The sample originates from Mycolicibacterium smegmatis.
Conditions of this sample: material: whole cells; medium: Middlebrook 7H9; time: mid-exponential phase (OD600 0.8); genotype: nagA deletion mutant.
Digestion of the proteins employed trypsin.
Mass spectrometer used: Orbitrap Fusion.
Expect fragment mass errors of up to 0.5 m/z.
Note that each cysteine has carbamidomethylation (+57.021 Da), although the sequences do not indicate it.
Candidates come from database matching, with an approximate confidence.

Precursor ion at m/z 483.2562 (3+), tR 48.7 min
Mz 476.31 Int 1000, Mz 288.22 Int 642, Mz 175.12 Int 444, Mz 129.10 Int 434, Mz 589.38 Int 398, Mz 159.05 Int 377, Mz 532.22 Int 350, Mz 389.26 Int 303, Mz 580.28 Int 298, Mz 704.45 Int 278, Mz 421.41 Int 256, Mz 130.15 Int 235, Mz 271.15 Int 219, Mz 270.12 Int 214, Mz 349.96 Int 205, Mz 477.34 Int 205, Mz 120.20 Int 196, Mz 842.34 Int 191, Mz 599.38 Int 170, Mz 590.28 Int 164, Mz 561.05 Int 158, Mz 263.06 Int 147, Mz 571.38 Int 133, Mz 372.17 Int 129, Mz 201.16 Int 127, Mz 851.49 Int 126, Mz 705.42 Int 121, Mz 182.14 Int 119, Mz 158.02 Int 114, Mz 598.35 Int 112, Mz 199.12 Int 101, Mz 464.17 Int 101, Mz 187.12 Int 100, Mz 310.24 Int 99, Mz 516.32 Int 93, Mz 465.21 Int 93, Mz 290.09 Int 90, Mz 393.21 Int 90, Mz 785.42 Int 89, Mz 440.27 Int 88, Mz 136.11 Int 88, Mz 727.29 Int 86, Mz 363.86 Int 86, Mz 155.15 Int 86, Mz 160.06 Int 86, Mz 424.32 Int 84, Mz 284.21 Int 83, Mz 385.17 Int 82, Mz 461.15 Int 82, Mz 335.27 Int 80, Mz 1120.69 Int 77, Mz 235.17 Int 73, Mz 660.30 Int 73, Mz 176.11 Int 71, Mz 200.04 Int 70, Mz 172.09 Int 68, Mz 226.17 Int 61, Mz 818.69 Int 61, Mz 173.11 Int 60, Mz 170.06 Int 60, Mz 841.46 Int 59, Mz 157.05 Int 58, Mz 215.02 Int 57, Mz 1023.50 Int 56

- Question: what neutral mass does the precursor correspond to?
  Multiplying (m/z − 1.00728) by 3 gives a neutral mass of 1446.747 Da.

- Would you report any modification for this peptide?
  No, none.

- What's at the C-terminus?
  Arginine (R).

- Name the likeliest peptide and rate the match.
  {"QAKPGDFDLSTLR": "99%"}

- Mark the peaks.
  175.12 = y1; 288.22 = y2; 389.26 = y3; 476.31 = y4; 589.38 = y5; 704.45 = y6; 851.49 = y7; 1023.50 = y9; 1120.69 = y10; 561.05 = y10²⁺; 660.30 = y12²⁺; 157.05 = y1-H2O; 271.15 = y2-NH3; 571.38 = y5-H2O; 182.14 = b2-H2O; 310.24 = b3-H2O; 363.86 = b7-H2O²⁺; 841.46 = b8-H2O; 842.34 = b8-NH3; 421.41 = b8-H2O²⁺; 172.09 = a2; 120.20 = Imm-F; 477.34 = y4 13C; 590.28 = y5 13C; 705.42 = y6 13C

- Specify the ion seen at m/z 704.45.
  m/z 704.45 is labelled y6, which refers to the last 6 residues (DLSTLR), charge 1+.

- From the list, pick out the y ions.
  y1, y2, y3, y4, y5, y6, y7, y9, y10 and y12.

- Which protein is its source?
  Putative ligase MSMEG_5435/MSMEI_5285 (MSMEG_5435, A0R3D6), residues 267 to 279.